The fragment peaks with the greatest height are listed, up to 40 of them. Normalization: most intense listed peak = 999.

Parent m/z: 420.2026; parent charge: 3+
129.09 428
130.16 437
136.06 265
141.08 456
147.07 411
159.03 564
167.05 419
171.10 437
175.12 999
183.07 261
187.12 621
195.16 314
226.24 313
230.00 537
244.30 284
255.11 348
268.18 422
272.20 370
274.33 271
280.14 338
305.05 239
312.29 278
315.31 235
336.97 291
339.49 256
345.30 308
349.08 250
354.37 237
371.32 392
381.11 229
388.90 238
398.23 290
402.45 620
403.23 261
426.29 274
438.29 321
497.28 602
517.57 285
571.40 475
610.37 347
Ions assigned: 175.12 [y1] | 312.29 [y2] | 426.29 [y3] | 497.28 [y4] | 610.37 [y5] | 354.37 [y6++] | 187.12 [b2] | 388.90 [y7-H3PO4++] | 159.03 [a2]
Match: GEVVS(ph)PLANHR
Confidence in the match: 0.99
Runners-up: none
Monoisotopic mass: 1257.5867 Da | Error: -0.6 ppm | Bond coverage: 7 of 10 | Protein's organism: Mus musculus

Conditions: The biological material was derived from Mus musculus. Recorded on Orbitrap Fusion Lumos. Expect fragment mass errors of up to 0.5 m/z.